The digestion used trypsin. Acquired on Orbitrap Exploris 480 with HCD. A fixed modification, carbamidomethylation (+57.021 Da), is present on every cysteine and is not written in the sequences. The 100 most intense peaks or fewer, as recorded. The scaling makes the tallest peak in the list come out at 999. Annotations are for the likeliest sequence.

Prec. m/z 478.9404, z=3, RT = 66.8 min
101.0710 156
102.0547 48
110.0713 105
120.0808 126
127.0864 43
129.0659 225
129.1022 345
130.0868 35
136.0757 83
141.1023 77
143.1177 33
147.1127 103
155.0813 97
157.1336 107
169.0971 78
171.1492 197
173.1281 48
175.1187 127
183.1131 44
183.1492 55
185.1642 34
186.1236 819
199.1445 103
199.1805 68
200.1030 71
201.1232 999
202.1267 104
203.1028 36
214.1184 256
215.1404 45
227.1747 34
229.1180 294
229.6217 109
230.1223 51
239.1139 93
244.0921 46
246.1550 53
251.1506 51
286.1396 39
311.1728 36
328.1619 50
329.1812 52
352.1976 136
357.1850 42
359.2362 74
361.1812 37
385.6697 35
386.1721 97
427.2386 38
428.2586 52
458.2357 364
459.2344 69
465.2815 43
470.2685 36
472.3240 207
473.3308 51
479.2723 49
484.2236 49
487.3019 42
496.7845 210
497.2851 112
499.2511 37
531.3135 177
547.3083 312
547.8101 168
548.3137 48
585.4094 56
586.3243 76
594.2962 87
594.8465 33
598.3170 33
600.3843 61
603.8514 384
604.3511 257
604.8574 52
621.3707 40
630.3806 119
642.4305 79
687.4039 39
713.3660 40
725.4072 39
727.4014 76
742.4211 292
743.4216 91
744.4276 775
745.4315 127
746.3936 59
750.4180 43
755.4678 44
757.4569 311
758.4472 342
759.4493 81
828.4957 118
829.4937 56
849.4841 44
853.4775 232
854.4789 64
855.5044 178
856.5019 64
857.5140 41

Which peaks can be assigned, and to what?
102.0547 -> immonium E, 110.0713 -> immonium H, 175.1187 -> y1+, 201.1232 -> a2+, 202.1267 -> a2+ isotope, 229.1180 -> b2+, 230.1223 -> b2+ isotope, 352.1976 -> internal-LTH, 361.1812 -> y3+, 428.2586 -> y8++, 458.2357 -> y4+, 459.2344 -> y4+ isotope, 465.2815 -> internal-LLTH, 496.7845 -> y9++, 497.2851 -> y9++ isotope, 547.3083 -> y10++, 547.8101 -> y10++ isotope, 548.3137 -> y10++ 2nd isotope, 586.3243 -> y5+, 594.8465 -> y11-H2O++, 603.8514 -> y11++, 604.3511 -> y11++ isotope, 604.8574 -> y11++ 2nd isotope, 742.4211 -> y7+, 743.4216 -> y7+ isotope, 750.4180 -> b7+, 849.4841 -> b8+, 855.5044 -> y8+, 856.5019 -> y8+ isotope

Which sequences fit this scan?
DLLTHLGVKPGER [99%]